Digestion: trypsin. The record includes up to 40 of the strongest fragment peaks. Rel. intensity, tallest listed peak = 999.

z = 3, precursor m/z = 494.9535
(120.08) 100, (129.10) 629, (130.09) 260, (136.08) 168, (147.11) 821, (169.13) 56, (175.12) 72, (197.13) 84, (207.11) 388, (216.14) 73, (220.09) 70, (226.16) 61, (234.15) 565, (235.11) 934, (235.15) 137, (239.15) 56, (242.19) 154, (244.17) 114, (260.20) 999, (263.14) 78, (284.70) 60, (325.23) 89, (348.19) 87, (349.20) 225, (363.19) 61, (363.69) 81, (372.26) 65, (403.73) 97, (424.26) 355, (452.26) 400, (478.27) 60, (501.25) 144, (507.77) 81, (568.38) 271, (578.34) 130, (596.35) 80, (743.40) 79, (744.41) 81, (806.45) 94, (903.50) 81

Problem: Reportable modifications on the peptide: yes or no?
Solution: Yes - oxidation on M7.

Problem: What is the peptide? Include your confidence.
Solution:
* VRPAATM[Oxidation]TAPVKPK, 0.99

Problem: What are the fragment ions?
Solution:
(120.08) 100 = b2-17(2+), (129.10) 629 = y1-18, (130.09) 260 = y1-17, (136.08) 168 = ?, (147.11) 821 = y1, (169.13) 56 = ?, (175.12) 72 = ?, (197.13) 84 = ?, (207.11) 388 = ?, (216.14) 73 = ?, (220.09) 70 = ?, (226.16) 61 = y2-18, (234.15) 565 = ?, (235.11) 934 = ?, (235.15) 137 = ?, (239.15) 56 = b2-17, (242.19) 154 = ?, (244.17) 114 = y2, (260.20) 999 = ?, (263.14) 78 = ?, (284.70) 60 = y5(2+), (325.23) 89 = PVK internal, (348.19) 87 = ?, (349.20) 225 = ?, (363.19) 61 = b7-18(2+), (363.69) 81 = ?, (372.26) 65 = y3, (403.73) 97 = ?, (424.26) 355 = b4, (452.26) 400 = ?, (478.27) 60 = b5-17, (501.25) 144 = ?, (507.77) 81 = ?, (568.38) 271 = y5, (578.34) 130 = b6-18, (596.35) 80 = b6, (743.40) 79 = b7, (744.41) 81 = ?, (806.45) 94 = ?, (903.50) 81 = ?

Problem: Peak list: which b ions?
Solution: b4, b6 and b7.

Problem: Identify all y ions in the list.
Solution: y1, y2, y3 and y5.